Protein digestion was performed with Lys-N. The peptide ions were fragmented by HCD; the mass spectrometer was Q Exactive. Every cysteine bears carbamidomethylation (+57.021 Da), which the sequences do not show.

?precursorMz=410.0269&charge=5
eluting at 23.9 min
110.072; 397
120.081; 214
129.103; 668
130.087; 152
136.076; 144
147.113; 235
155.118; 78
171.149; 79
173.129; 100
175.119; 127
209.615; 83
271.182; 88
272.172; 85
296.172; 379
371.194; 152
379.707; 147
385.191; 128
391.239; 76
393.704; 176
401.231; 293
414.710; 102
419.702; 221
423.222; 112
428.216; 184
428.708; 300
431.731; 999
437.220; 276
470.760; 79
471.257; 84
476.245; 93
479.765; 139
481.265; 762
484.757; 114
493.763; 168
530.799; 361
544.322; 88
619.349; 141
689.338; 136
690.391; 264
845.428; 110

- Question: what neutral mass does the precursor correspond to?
  Multiplying (m/z − 1.00728) by 5 gives a neutral mass of 2045.098 Da.

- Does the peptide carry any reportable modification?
  Nope.

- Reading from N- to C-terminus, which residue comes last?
  Arginine, R.

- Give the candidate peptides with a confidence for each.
  KRNYSHSLVVGVDRYPR
Posterior probability: 99%

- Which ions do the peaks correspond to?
  110.07 (imm. H), 136.08 (imm. Y), 175.12 (y1), 272.17 (y2), 296.17 (y4++), 371.19 (int(VGVD)), 385.19 (b6-NH3++), 393.70 (b6++), 423.22 (y7-NH3++), 428.22 (b7-H2O++), 428.71 (b7-NH3++), 431.73 (y7++), 437.22 (b7++), 481.27 (y8++), 484.76 (b8-H2O++), 493.76 (b8++), 530.80 (y9++), 689.34 (y5-NH3), 845.43 (y7-NH3)